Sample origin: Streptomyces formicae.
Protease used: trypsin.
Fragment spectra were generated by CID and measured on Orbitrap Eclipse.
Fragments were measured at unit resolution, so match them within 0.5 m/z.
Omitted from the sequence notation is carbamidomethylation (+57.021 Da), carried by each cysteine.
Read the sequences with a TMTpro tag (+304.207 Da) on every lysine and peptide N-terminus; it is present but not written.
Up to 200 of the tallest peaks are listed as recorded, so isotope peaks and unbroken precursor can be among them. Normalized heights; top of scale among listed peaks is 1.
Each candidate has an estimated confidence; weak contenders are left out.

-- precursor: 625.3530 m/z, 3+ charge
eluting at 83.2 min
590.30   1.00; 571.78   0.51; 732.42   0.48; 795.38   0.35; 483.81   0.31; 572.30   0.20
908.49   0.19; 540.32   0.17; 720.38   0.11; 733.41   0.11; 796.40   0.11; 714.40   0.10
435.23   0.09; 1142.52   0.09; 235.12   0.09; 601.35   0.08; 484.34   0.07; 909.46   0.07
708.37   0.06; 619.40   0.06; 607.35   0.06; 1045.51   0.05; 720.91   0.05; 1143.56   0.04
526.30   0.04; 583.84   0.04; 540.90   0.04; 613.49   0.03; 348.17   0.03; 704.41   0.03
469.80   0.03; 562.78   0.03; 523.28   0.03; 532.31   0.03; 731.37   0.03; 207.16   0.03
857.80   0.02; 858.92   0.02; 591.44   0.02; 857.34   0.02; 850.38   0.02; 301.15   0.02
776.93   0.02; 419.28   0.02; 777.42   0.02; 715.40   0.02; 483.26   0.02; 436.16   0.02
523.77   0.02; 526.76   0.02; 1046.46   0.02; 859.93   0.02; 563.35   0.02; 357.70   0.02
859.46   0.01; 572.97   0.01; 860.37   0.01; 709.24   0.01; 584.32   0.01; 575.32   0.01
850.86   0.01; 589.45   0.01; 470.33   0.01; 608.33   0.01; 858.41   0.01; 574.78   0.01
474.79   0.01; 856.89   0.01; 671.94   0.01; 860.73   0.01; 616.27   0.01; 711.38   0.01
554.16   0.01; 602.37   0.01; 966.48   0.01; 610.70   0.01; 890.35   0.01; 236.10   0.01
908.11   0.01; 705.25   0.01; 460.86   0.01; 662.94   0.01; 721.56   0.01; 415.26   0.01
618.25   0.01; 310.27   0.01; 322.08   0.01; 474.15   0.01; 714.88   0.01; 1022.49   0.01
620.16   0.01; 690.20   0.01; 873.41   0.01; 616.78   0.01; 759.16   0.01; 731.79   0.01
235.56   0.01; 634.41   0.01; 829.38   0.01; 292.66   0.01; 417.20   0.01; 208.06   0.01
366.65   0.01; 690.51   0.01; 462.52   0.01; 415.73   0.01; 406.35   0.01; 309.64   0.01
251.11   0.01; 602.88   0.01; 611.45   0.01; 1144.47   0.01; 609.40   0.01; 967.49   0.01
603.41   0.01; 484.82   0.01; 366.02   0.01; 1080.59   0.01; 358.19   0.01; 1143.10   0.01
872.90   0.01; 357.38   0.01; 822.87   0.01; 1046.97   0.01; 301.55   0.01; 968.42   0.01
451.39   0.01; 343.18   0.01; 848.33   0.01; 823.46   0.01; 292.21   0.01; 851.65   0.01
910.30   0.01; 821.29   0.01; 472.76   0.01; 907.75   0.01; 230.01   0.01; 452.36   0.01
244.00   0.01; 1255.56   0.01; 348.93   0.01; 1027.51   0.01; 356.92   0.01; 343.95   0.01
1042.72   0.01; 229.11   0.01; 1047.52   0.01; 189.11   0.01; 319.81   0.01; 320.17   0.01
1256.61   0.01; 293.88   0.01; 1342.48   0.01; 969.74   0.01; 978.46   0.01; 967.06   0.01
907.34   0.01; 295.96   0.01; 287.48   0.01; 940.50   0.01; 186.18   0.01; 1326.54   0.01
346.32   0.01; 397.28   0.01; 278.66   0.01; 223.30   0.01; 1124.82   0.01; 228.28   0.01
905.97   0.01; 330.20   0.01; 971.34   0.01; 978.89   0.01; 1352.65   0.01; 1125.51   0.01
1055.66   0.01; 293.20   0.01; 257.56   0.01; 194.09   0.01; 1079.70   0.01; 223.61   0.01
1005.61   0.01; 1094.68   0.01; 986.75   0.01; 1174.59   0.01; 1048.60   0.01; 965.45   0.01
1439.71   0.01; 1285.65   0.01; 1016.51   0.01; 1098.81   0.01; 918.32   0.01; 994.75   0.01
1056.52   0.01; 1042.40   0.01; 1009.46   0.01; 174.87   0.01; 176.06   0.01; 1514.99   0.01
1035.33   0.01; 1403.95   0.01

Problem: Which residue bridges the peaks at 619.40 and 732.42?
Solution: Observed 113.02, residue mass 113.08, matched to leucine or isoleucine (L/I).

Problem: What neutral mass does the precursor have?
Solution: It comes to 1873.037 Da, via (m/z − 1.00728) × 3.

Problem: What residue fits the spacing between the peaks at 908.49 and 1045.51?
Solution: The residue mass of histidine (H) is 137.06, which matches the gap of 137.02.

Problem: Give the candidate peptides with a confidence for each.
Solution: NLSIPHISTGDLFR (very high)

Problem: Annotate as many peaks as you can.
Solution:
435.23,y(3)+
607.35,y(5)+
708.37,y(6)+
795.38,y(7)+
908.49,y(8)+
1045.51,y(9)+
523.28,y(9)++
1142.52,y(10)+
571.78,y(10)++
419.28,b(1)+
619.40,b(3)+
732.42,b(4)+
483.81,b(6)++
540.32,b(7)++
583.84,b(8)++
720.38,b(11)++
776.93,b(12)++
850.38,b(13)++
590.30,y(5)-NH3+
562.78,y(10)-H2O++
601.35,b(3)-H2O+
714.40,b(4)-H2O+
704.41,a(4)+
436.16,y(3)+ isotope
602.37,b(3)-H2O+ isotope
608.33,y(5)+ isotope
709.24,y(6)+ isotope
733.41,b(4)+ isotope
796.40,y(7)+ isotope
909.46,y(8)+ isotope
1046.46,y(9)+ isotope

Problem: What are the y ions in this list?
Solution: y3, y5, y6, y7, y8, y9 and y10.

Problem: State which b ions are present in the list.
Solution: b1, b3, b4, b6, b7, b8, b11, b12 and b13.

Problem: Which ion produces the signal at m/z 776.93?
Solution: The peak at m/z 776.93 is b(12)++: the first 12 residues (NLSIPHISTGDL), charge 2+.

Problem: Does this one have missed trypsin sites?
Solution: Missed sites: 0.